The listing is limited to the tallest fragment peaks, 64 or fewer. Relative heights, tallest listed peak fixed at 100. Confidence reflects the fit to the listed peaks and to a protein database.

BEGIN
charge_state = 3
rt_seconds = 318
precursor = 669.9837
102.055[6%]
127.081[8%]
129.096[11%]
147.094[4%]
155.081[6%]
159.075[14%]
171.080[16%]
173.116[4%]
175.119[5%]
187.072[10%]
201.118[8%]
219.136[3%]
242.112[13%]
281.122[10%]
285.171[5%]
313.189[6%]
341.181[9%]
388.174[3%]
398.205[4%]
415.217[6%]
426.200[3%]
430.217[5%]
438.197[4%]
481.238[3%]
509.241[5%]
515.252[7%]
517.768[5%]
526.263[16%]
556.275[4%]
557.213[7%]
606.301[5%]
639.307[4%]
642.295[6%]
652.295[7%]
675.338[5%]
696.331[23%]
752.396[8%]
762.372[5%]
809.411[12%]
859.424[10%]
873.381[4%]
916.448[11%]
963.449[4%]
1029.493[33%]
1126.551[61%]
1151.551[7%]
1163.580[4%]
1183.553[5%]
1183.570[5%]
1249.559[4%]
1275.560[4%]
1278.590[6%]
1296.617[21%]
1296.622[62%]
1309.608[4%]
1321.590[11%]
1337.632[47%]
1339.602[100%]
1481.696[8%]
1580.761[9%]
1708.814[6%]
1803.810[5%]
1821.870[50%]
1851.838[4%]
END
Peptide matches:
1. GEP(ox)GAVGQP(ox)GPP(ox)GPSGEEGKR	0.85
2. none of these	0.15
Calculated monoisotopic mass: 2006.9294 Da; Measured neutral mass: 2006.929 Da
Fragment assignments: imm E (102.055) | a2 (159.075) | y1 (175.119) | b2 (187.072) | internal P(ox)GA (242.112) | internal P(ox)GAV (341.181) | internal VGQP(ox) (398.205) | y8++ (430.217) | internal P(ox)GPP(ox)G (438.197) | b6-H2O (509.241) | y10++ (515.252) | internal P(ox)GAVGQ (526.263) | y6 (675.338) | y7 (762.372) | y8 (859.424) | y9 (916.448) | y10 (1029.493) | y11 (1126.551) | y12 (1183.570) | y13 (1296.617) | y15 (1481.696) | y16 (1580.761) | y18 (1708.814) | y19 (1821.870)

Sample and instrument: The protease used was trypsin.